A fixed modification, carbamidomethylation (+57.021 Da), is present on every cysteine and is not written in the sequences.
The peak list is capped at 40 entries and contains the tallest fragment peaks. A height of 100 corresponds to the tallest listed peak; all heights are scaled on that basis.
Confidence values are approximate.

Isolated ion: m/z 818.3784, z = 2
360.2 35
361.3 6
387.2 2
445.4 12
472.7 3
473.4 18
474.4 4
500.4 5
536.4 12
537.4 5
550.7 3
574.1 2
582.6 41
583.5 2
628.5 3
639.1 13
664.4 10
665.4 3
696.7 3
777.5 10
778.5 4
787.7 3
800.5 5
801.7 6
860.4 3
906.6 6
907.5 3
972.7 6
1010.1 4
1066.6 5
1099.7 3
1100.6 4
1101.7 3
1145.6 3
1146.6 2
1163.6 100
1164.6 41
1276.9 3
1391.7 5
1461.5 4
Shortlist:
- [+26.0157]-FADLPCELQDM[+15.9949]VR | 85%
Modified residues: an acetaldehyde adduct on the N-terminus and oxidation on M11
Calculated mass: 1634.7433 Da
Error: -0.6 ppm
Bonds covered: 8 of 12
Protein match: Tight junction-associated protein 1 (TJAP1, Q5JTD0)
Residues: 191-203
Protein's organism: Homo sapiens
Order not shown by the fragments: F1-A2, D10-R13
Peak labels:
y9 1163.6
y9^2 582.6
y9 isotope 1164.6
b3 360.2
b4 473.4
y10^2 639.1
a4 445.4
y4 536.4
y6 777.5
y5 664.4
y7 906.6
b8 972.7
b3 isotope 361.3
y11 1391.7
y8 1066.6
y4 isotope 537.4
y6 isotope 778.5
b9 1100.6
b4 isotope 474.4
y5 isotope 665.4
y9-H2O 1145.6
b9 isotope 1101.7
y7 isotope 907.5

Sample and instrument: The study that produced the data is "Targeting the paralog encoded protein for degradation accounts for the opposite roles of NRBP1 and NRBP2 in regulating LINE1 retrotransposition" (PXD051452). Sample from Homo sapiens. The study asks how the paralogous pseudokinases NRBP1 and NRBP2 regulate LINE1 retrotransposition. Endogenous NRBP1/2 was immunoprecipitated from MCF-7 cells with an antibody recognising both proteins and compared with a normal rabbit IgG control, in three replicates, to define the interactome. Sample conditions: strain: MCF-7; material: cells; extract: immunoprecipitate, in-gel trypsin digest. The peptides result from digestion with trypsin. Fragment masses are of low resolution, good to about 0.5 m/z.